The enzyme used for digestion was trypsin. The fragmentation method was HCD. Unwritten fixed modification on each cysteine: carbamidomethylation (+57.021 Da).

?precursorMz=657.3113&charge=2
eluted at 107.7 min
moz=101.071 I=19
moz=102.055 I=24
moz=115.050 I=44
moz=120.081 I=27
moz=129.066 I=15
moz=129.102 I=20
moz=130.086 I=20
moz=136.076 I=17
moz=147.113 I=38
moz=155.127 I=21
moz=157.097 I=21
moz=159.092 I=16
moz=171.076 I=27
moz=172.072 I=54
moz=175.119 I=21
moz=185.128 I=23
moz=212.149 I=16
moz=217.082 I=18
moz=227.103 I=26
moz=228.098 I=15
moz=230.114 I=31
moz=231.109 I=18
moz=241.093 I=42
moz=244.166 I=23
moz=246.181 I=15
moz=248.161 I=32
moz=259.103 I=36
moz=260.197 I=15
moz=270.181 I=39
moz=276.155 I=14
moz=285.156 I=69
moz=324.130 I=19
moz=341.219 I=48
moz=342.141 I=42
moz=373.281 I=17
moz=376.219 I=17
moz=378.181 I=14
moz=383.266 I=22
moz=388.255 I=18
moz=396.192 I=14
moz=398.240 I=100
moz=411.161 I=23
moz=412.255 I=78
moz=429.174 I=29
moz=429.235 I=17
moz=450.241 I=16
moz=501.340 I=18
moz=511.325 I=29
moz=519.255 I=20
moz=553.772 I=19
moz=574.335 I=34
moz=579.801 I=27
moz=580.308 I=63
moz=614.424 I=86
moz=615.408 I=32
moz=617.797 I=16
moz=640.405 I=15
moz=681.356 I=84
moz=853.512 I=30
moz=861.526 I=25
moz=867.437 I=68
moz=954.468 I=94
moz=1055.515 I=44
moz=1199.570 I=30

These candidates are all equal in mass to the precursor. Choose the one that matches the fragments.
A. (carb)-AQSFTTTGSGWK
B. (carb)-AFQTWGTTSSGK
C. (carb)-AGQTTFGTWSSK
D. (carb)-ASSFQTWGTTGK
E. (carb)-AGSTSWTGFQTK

Option E. Looking at matched b and y ions, we get 3 for A, 3 for B, 4 for C, 3 for D and 12 for E.

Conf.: confident, 99%
Peak labels:
147.113	y1
248.161	y2
376.219	y3
580.308	y5
681.356	y6
867.437	y7
954.468	y8
1055.515	y9
1199.570	y11
115.050	b1
172.072	b2
259.103	b3
129.102	y1-H2O
130.086	y1-NH3
519.255	y9-H2O 2+
241.093	b3-H2O
342.141	b4-H2O
429.174	b5-H2O
231.109	a3
230.114	internal QT
101.071	imm(Q)
120.081	imm(F)
159.092	imm(W)